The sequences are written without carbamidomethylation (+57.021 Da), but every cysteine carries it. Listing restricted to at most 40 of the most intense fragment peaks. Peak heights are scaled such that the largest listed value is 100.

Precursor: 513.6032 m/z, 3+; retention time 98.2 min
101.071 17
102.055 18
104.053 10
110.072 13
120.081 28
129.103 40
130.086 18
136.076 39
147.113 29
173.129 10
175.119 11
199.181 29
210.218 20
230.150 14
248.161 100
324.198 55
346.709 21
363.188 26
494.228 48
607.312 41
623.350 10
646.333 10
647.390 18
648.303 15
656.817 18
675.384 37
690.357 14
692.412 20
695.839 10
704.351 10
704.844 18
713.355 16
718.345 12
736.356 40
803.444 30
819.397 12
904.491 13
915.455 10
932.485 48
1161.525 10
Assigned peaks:
| m/z | ion |
|---|---|
| 147.113 | y1 |
| 248.161 | y2 |
| 363.188 | y3 |
| 494.228 | y4 |
| 607.312 | y5 |
| 736.356 | y6 |
| 656.817 | y10^2 |
| 713.355 | y11^2 |
| 675.384 | b5 |
| 803.444 | b6 |
| 932.485 | b7 |
| 129.103 | y1-18 |
| 130.086 | y1-17 |
| 230.150 | y2-18 |
| 718.345 | y6-18 |
| 648.303 | y10-17^2 |
| 704.351 | y11-18^2 |
| 704.844 | y11-17^2 |
| 915.455 | b7-17 |
| 199.181 | a2 |
| 647.390 | a5 |
| 904.491 | a7 |
| 101.071 | immonium Q |
| 102.055 | immonium E |
| 104.053 | immonium M |
| 136.076 | immonium Y |
Sequences that fit:
#1 LLREYQELMN(deam)TK (0.99)
Modified residues: deamidation on N10; Molecular formula: C67H111N17O22S; Theoretical neutral mass: 1537.7810 Da; Backbone bonds with an ion: 9 of 11; Protein: Keratin, type II cytoskeletal 5 (KRT5, P13647); Residues: 449-460; Species: Homo sapiens; Precursor neutral mass: 1537.788 Da

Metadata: The analysed material came from Homo sapiens. Sample details: material: stimulated saliva; extract: LysC and trypsin digest; method: nano-LC C18 reversed phase, Q Exactive HF, top12 DDA HCD. The proteins had been digested by trypsin. Fragmentation by HCD.